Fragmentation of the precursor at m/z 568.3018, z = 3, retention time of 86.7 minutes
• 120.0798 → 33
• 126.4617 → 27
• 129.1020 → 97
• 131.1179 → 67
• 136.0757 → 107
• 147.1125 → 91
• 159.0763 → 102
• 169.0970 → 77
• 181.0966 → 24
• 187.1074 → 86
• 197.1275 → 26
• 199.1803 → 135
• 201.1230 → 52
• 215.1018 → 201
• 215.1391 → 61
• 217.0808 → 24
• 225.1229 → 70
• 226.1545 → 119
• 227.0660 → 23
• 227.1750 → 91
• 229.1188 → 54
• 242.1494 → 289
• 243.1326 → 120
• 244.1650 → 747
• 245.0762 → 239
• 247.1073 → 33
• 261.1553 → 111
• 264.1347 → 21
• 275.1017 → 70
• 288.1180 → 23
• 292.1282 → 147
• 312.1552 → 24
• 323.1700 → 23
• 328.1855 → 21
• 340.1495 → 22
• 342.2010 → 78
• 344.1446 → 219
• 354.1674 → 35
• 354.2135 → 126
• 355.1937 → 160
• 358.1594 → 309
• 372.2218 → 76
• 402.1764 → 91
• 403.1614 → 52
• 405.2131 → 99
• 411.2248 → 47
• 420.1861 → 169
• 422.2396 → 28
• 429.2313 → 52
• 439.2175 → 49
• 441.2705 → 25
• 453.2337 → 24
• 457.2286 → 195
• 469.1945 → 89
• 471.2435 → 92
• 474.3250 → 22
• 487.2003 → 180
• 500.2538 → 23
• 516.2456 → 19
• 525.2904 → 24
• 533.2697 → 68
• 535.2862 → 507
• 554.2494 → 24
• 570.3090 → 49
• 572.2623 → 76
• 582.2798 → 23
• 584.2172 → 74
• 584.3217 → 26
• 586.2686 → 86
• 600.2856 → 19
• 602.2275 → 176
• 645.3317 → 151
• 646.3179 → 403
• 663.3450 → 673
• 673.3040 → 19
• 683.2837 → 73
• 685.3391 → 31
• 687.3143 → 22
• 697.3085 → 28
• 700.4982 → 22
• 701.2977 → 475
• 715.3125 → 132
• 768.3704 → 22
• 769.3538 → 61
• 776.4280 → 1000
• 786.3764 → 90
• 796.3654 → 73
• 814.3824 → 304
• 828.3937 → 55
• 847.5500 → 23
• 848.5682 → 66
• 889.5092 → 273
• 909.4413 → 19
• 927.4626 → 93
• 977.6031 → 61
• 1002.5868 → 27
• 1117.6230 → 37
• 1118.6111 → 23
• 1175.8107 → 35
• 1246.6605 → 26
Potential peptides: {"VDELEDILLQYQPK": 0.99}
Mods: none
Precursor error: +0.6 ppm
Protein match: CP-type G domain-containing protein (SMACR_04423, A0A8S8ZPW4)
Position in protein: 320-333
Species: Sordaria macrospora
Neutral mass: 1701.884 Da
Ion assignments: 776.4280 (y6), 244.1650 (y2), 663.3450 (y5), 535.2862 (y4), 701.2977 (b6), 646.3179 (y5-NH3), 358.1594 (int DEL), 814.3824 (b7), 242.1494 (int LQ), 889.5092 (y7), 245.0762 (int DE), 344.1446 (b3), 215.1018 (b2), 457.2286 (b4), 487.2003 (int DELE), 420.1861 (int QYQ), 355.1937 (y3-NH3), 292.1282 (int QY), 199.1803 (int IL-CO), 354.2135 (y3-H2O), 243.1326 (int EL), 226.1545 (y2-H2O), 136.0757 (imm Y), 405.2131 (int LQY), 129.1020 (y1-H2O), 927.4626 (b8), 471.2435 (int LEDI), 227.1750 (int IL), 147.1125 (y1), 187.1074 (a2), 586.2686 (b5), 342.2010 (int DIL), 372.2218 (y3), 683.2837 (b6-H2O), 796.3654 (b7-H2O), 225.1229 (int EL-H2O), 533.2697 (int LQYQ), 215.1391 (int EL-CO), 229.1188 (int DI), 201.1230 (int DI-CO), 429.2313 (a4), 439.2175 (b4-H2O), 1117.6230 (y9), 1002.5868 (y8), 1246.6605 (y10), 217.0808 (int DE-CO), 227.0660 (int DE-H2O), 340.1495 (int DEL-H2O), 264.1347 (int QY-CO), 673.3040 (a6)

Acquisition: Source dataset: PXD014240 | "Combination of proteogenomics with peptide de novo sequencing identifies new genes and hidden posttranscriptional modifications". The biological material was derived from Sordaria macrospora. Sample conditions: strain: R19027 (wild type); genotype: wild type; genome: PRJNA391581; material: mycelium; time: 7 days; medium: BMM liquid medium; method: trypsin digestion, pH 8. Digestion protease: trypsin.